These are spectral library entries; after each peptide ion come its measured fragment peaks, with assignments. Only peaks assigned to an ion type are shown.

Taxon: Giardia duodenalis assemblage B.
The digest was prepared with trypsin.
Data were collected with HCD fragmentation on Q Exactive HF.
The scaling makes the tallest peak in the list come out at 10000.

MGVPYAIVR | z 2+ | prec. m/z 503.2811
70.066/3242 = P immonium
72.082/6909 = V immonium
86.097/1533 = L/I immonium
104.053/1984 = M immonium
136.076/1221 = Y immonium
158.093/220 = y1-NH3+
161.074/592 = a2+
175.119/1376 = y1+
189.069/8252 = b2+
233.128/2012 = internal-PY-CO
257.160/209 = y2-NH3+
260.142/708 = a3+
261.123/922 = internal-PY
274.187/361 = y2+
288.137/1732 = b3+
332.160/949 = internal-PYA
359.715/2217 = y6++
387.271/505 = y3+
445.243/484 = internal-PYAI
458.308/2642 = y4+
544.310/188 = internal-PYAIV
621.371/2450 = y5+
701.395/264 = y6-NH3+
718.424/10000 = y6+
Assignment confidence: high

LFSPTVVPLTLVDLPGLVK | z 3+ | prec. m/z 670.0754
147.113/829 = y1+
155.081/897 = internal-PG
157.097/371 = internal-SP-CO
171.113/368 = internal-GL
173.128/363 = internal-TV-CO
181.097/969 = internal-PT-H2O
183.149/2375 = internal-PL-CO
185.092/352 = internal-SP
185.165/1288 = internal-LV-CO
187.144/2153 = internal-LT-CO
197.128/416 = internal-VP
199.108/767 = internal-PT
201.124/610 = internal-TV
211.144/2118 = internal-PL
213.160/643 = internal-LV
215.102/492 = internal-VD
215.138/1382 = internal-LT
229.118/346 = internal-DL
233.165/6201 = a2+
235.107/802 = internal-FS
246.181/1364 = y2+
261.160/3918 = b2+
268.129/977 = internal-SPT-H2O
268.165/2620 = internal-LPG
280.165/1937 = internal-PTV-H2O
286.140/576 = internal-SPT
294.181/3630 = internal-PLT-H2O
298.176/2247 = internal-PTV
312.191/2167 = internal-PLT
328.186/616 = internal-LVD
348.191/1438 = b3+
383.191/512 = internal-DLPG
385.206/1584 = internal-SPTV
397.242/1865 = internal-PTVV
416.288/591 = y4+
513.339/10000 = y5+
524.347/605 = internal-PLTLV
623.888/785 = y12-H2O++
626.423/5029 = y6+
627.346/1205 = b6-H2O+
632.892/408 = y12++
639.369/1105 = internal-PLTLVD
645.359/1726 = b6+
726.418/2693 = b7-H2O+
741.450/8994 = y7+
744.428/2810 = b7+
840.519/7007 = y8+
953.600/2236 = y9+
1037.609/816 = b10-H2O+
1054.649/2542 = y10+
1167.735/587 = y11+
1168.703/391 = b11+
1246.781/950 = y12-H2O+
1264.792/2634 = y12+
Assignment confidence: high

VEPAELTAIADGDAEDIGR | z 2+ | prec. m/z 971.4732
141.102/933 = internal-PA-CO
169.097/2175 = internal-PA
175.119/510 = y1+
197.129/355 = internal-LT-H2O
201.087/494 = internal-AE
201.123/1109 = a2+
215.138/177 = internal-LT
229.118/1173 = b2+
232.140/1443 = y2+
243.134/327 = internal-EL
268.165/223 = internal-LTA-H2O
286.174/261 = internal-LTA
298.139/6157 = internal-EPA
314.173/316 = internal-AEL
326.171/778 = b3+
345.224/2837 = y3+
379.199/196 = b4-H2O+
397.209/865 = b4+
411.223/3313 = internal-PAEL
415.219/252 = internal-AELT
427.183/255 = internal-EPAE
460.252/803 = y4+
498.257/228 = a5+
508.240/256 = b5-H2O+
526.250/943 = b5+
583.308/2490 = internal-PAELTA
589.298/365 = y5+
611.339/260 = a6+
639.331/781 = b6+
660.330/2484 = y6+
722.374/487 = b7-H2O+
740.383/432 = b7+
775.359/447 = y7+
793.410/665 = b8-H2O+
811.424/981 = b8+
832.378/4661 = y8+
848.407/897 = y17-H2O++
857.418/1409 = y17++
924.498/409 = b9+
947.406/4021 = y9+
1000.426/202 = y10-H2O+
1018.442/10000 = y10+
1131.525/6592 = y11+
1202.563/5010 = y12+
1285.591/264 = y13-H2O+
1303.608/6470 = y13+
1416.695/2451 = y14+
1527.731/197 = y15-H2O+
1545.745/1214 = y15+
1713.823/900 = y17+
Assignment confidence: high